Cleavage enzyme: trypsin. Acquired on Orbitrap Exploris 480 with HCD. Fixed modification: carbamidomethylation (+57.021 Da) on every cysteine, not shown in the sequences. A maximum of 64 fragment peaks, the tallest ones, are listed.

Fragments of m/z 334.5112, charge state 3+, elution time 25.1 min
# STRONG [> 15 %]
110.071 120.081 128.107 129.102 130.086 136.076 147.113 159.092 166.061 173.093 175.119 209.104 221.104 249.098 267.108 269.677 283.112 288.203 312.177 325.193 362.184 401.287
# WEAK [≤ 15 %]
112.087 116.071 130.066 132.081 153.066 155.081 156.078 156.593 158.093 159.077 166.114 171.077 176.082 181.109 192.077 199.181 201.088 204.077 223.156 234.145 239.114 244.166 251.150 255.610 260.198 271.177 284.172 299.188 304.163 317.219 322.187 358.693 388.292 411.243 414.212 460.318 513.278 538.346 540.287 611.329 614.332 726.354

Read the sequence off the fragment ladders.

The precursor ion (m/z 334.5112, charge 3+) has a neutral mass of 1000.512 Da.

With water plus a proton (19.018) as the starting point, the y ladder from the C-terminus reads:
y1 175.119: +156.101 = R
y2 312.177: +137.058 = H
y3 411.243: +99.066 = V
y4 540.287: +129.044 = E
y5 611.329: +71.042 = A
y6 726.354: +115.025 = a gap consistent with D
Step from the final y ion to the whole peptide (MH+): 275.17 = tentatively F + K, order unknown

Sequence with mass gaps: <275.17><115.025>AEVHR.

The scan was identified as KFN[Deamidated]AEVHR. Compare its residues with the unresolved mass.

275.17 = KF (calculated 275.163)
115.025 = N[Deamidated] (calculated 115.027)
Its calculated mass is 1000.509 Da, and the precursor gives 1000.512.

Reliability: 99%
Interpreted peaks: y1 = 175.119 | y2 = 312.177 | y2 2+ = 156.593 | y3 = 411.243 | y4 = 540.287 | y5 = 611.329 | y6 = 726.354 | b7 2+ = 414.212 | y1-NH3 = 158.093 | imm(H) = 110.071 | imm(R-NH3) = 112.087 | imm(F) = 120.081